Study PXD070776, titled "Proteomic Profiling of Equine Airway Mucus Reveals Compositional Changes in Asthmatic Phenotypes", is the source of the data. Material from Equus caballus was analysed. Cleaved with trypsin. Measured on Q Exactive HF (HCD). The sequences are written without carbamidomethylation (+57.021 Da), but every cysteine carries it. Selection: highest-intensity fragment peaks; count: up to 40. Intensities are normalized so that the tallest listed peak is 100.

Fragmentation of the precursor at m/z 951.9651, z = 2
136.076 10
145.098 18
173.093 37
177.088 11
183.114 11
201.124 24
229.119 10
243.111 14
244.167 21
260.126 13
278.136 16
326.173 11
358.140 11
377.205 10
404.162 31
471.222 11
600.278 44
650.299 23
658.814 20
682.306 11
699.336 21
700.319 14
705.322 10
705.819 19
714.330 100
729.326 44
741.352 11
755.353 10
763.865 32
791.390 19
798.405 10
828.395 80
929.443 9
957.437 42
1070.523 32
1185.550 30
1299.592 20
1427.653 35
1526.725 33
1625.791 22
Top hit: KCDPVEVELDNQVVTAS
Chance of being right: 99%
PTMs: only the fixed ones | Chemical formula: C79H131N21O31S | Matched intensity: 86% | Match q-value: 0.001
Annotated peaks: 145.10 -> internal TA-CO, 173.09 -> internal TA, 177.09 -> y2, 183.11 -> internal VT-H2O, 201.12 -> internal VT, 229.12 -> internal VE, 243.11 -> internal NQ, 260.13 -> y3-H2O, 278.14 -> y3, 326.17 -> internal PVE, 358.14 -> internal DNQ, 377.21 -> y4, 404.16 -> b3, 471.22 -> internal LDNQ, 600.28 -> b5, 650.30 -> b11++, 705.32 -> b12-H2O++, 705.82 -> b12-NH3++, 714.33 -> b12++, 729.33 -> b6, 755.35 -> b13-NH3++, 763.87 -> b13++, 828.40 -> b7, 929.44 -> a8, 957.44 -> b8, 1070.52 -> b9, 1185.55 -> b10, 1299.59 -> b11, 1427.65 -> b12, 1526.73 -> b13, 1625.79 -> b14